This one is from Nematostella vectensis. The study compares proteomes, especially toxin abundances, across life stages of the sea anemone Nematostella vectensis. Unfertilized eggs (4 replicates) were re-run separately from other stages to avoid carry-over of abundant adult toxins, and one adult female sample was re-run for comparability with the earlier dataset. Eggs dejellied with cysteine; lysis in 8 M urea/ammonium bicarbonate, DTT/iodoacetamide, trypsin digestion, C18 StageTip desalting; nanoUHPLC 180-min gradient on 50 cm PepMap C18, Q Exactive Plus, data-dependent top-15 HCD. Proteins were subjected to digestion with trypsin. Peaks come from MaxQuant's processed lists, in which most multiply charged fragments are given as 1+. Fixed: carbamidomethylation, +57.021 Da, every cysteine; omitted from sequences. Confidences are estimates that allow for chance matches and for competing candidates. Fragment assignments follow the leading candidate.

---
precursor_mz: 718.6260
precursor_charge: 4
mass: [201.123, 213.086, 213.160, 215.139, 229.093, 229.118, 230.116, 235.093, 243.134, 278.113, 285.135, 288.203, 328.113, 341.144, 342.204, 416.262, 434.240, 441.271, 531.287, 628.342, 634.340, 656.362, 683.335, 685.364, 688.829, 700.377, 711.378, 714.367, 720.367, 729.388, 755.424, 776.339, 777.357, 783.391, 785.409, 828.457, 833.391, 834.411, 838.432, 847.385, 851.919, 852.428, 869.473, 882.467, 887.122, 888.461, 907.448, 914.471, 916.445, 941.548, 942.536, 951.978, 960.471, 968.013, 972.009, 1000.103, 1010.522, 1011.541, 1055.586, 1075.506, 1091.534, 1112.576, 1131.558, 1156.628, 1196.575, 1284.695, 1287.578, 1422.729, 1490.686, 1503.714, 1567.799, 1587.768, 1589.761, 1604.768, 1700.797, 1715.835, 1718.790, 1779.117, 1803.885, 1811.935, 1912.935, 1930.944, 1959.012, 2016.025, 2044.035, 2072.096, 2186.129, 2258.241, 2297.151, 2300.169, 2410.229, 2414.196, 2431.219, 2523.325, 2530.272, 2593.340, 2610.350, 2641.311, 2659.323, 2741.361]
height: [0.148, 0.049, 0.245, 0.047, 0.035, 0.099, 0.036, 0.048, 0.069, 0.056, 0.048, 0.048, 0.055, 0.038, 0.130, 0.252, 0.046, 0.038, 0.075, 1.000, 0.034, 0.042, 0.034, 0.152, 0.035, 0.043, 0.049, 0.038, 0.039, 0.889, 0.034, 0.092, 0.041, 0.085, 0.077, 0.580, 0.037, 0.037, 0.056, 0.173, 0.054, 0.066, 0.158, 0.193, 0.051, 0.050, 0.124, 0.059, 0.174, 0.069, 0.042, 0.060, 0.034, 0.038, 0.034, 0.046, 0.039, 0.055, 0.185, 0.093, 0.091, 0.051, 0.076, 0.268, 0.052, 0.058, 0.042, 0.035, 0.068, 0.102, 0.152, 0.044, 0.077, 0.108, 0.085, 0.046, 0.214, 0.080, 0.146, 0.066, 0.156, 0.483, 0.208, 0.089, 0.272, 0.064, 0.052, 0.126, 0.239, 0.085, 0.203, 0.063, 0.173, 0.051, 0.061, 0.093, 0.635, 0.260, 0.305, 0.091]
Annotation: 288.203 -> y2 +IR; 416.262 -> y3 +Q; 531.287 -> y4 +D; 628.342 -> y5 +P; 729.388 -> y6 +T; 828.457 -> y7 +V; 941.548 -> y8 +I; 1055.586 -> y9 +N; 1156.628 -> y10 +T; 1284.695 -> y11 +Q; 711.378 -> y12²⁺ +H; 1811.935 -> y15 +KDF; 1959.012 -> y16 +F; 2072.096 -> y17 +L; 2186.129 -> y18 +N; 2300.169 -> y19 +N; 2431.219 -> y20 +M; 2530.272 -> y21 +V; 2659.323 -> y22 +E; 887.122 -> y22³⁺; 213.160 -> b2 +VI; 342.204 -> b3 +E; 441.271 -> b4 +V; 1715.835 -> b14; 1930.944 -> b16 +TN; 2044.035 -> b17 +I; 634.340 -> y11-NH3²⁺; 2414.196 -> y20-NH3; 2641.311 -> y22-H2O; 785.409 -> b13-H2O²⁺; 1912.935 -> b16-H2O; 2016.025 -> a17; 714.367 -> prec-NH3⁴⁺; 201.123 -> internal VT; 213.086 -> internal PD; 215.139 -> internal IE-CO; 229.093 -> internal NN; 229.118 -> internal EV; 230.116 -> internal QT; 243.134 -> internal IE; 285.135 -> internal FH; 341.144 -> internal PDQ
Call: VIEVMNNLFKDFHQTNIVTPDQIR, confident
Formula: C128H203N35O38S; Calculated monoisotopic mass: 2870.4749 Da; Precursor mass error: -0.0 ppm; Share of listed intensity explained: 57%; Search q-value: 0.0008; Source protein: Programmed cell death protein 4 (NEMVEDRAFT_v1g233387, A7SMV1); Location: 356-379; Protein's organism: Nematostella vectensis